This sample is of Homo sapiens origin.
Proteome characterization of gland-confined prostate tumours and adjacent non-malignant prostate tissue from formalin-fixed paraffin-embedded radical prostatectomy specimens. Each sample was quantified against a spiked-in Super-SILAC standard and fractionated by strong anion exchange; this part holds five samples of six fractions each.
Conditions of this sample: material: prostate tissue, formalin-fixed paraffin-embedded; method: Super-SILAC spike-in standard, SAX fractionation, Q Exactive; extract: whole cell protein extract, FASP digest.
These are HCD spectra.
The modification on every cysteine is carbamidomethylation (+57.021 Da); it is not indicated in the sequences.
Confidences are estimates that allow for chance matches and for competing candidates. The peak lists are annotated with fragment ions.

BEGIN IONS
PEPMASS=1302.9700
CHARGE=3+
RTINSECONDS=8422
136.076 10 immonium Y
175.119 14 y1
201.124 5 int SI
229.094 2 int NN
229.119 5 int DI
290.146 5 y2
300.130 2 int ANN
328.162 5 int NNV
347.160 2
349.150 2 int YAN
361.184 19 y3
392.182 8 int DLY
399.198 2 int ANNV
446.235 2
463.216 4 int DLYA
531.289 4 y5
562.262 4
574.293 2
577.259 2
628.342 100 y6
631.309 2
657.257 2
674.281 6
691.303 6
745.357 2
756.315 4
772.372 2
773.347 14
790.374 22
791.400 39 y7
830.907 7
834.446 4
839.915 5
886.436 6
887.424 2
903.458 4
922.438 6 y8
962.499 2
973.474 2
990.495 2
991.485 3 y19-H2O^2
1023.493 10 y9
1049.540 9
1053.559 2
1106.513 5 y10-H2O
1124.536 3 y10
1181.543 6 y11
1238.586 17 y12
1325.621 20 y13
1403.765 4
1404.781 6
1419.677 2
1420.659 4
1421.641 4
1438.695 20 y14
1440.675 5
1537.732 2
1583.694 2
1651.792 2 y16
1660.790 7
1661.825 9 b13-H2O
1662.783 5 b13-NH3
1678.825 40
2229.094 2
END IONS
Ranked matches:
1. [+42.0106]-YNSIMKCDIDIRKDLYANNVLSGGTTMYPGIADR | 0.90
Modifications: acetylation on the N-terminus
Formula: C168H268N46O55S3
Precursor error: +3.4 ppm
Share of listed intensity explained: 63%
Cleavages seen: 14 of 33
Precursor neutral mass: 3905.888 Da
Order not shown by the fragments: Y1-N18, N19-V20, G30-I31